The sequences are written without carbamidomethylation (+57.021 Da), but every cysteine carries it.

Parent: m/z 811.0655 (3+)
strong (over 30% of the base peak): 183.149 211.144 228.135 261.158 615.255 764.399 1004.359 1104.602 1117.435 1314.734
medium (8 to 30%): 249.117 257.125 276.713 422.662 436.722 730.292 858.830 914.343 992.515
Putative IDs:
1) FDTHNNDCIPIINLFLNENK | good, 90%
Formula: C107H163N29O34S; Monoisotopic mass: 2430.1638 Da; Cleavages seen: 7 of 19; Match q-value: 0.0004
Identified fragments: internal IP-CO = 183.149 | internal IP = 211.144 | internal IN = 228.135 | y2 = 261.158 | b7^2 = 422.662 | b5 = 615.255 | y6 = 764.399 | b8 = 1004.359 | y9 = 1104.602 | b9 = 1117.435 | y11 = 1314.734

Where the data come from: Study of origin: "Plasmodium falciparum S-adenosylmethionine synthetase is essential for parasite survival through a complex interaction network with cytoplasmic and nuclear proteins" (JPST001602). The protease here was trypsin. Ions fragmented via HCD.